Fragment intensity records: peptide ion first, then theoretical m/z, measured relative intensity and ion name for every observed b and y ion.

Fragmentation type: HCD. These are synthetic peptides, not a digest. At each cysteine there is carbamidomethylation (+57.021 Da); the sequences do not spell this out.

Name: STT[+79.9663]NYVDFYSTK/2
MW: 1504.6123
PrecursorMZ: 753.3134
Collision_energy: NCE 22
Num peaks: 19
147.1128 80 y1
189.0870 290 b2
248.1605 150 y2
335.1925 500 y3
370.1010 130 b3
484.1439 140 b4
498.2558 330 y4
511.7451 20 y8(2+)
645.3243 310 y5
647.2073 330 b5
709.7974 40 y11(2+)
746.2756 150 b6
760.3512 849 y6
859.4196 999 y7
1008.3710 50 b8
1022.4829 390 y8
1136.5259 220 y9
1171.4343 60 b9
1317.5399 120 y10

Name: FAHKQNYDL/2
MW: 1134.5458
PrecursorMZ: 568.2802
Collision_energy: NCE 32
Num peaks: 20
132.1019 270 y1
219.1128 220 b2
247.1288 420 y2
306.6663 20 b5(2+)
356.1717 519 b3
363.6877 110 b6(2+)
410.1922 70 y3
445.2194 290 b7(2+)
459.2274 839 y7(2+)
484.2667 200 b4
494.7460 370 y8(2+)
502.7329 999 b8(2+)
612.3253 230 b5
652.2937 40 y5
726.3682 330 b6
780.3887 350 y6
889.4315 210 b7
917.4476 330 y7
988.4847 100 y8
1004.4584 160 b8

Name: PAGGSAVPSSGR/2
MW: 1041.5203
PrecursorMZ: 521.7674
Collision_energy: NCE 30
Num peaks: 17
169.0972 380 b2
175.1190 20 y1
226.1186 110 b3
232.1404 20 y2
283.1401 110 b4
319.1725 20 y3
370.1721 70 b5
406.2045 20 y4
441.2092 170 b6
503.2572 999 y5
540.2776 200 b7
602.3256 200 y6
673.3628 180 y7
760.3948 160 y8
817.4163 140 y9
874.4377 959 y10
945.4749 569 y11

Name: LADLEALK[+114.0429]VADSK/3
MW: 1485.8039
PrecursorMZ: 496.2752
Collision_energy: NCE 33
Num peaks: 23
147.1128 220 y1
185.1284 450 b2
234.1448 999 y2
300.1554 500 b3
349.1718 360 y3
381.2112 120 y6(2+)
413.2395 130 b4
420.2089 639 y4
437.7533 100 y7(2+)
473.2718 80 y8(2+)
519.2773 989 y5
537.7931 70 y9(2+)
542.2820 200 b5
594.3351 100 y10(2+)
613.3192 230 b6
651.8486 50 y11(2+)
687.3672 90 y12(2+)
726.4033 60 b7
761.4152 759 y6
874.4993 420 y7
945.5364 589 y8
1074.5790 290 y9
1187.6631 20 y10

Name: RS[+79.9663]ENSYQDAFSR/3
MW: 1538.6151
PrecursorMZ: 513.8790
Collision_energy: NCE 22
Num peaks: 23
175.1190 30 y1
240.6319 10 y4(2+)
262.1510 100 y2
298.1454 10 y5(2+)
327.6158 90 b5(2+)
362.1747 140 y6(2+)
409.1475 90 b6(2+)
409.2194 300 y3
443.7063 60 y7(2+)
473.1767 60 b7(2+)
480.2565 290 y4
487.2223 10 y8(2+)
530.6902 80 b8(2+)
566.2087 20 b9(2+)
567.1923 140 b4
595.2834 999 y5
654.2243 599 b5
723.3420 819 y6
817.2876 140 b6
886.4053 30 y7
945.3462 30 b7
1060.3732 10 b8
1131.4103 10 b9